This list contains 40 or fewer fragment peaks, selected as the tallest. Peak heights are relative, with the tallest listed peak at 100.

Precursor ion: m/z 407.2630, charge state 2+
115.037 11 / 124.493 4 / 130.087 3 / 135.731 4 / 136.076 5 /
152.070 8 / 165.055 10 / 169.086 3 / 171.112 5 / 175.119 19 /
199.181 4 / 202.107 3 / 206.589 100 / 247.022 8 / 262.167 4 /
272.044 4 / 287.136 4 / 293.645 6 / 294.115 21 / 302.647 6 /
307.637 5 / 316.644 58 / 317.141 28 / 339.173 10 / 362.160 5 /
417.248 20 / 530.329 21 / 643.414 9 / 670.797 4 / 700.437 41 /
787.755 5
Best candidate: IGIILER [high, 99%]
Calculated mass: 812.5120 Da; Precursor mass error: -0.7 ppm; Share of listed intensity explained: 27%; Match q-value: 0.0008; Stretches of unproven order: L5-E6
Peak labels: 171.112 is b2, 175.119 is y1, 287.136 is y2-17, 417.248 is y3, 530.329 is y4, 643.414 is y5, 700.437 is y6

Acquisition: The material is from Pyrococcus furiosus. Conditions of this sample: strain: HisOnly; material: His-tag affinity eluate from cell lysate; genotype: plasmid expressing 6xHis-tag only; treatment: pulldown bait: His-tag only (control); time: 12 hours growth; medium: half-strength SME with yeast extract, peptone, pyruvate; setting: 95 °C, anaerobic. Cleavage enzyme: trypsin. The peptides were measured on Q Exactive HF.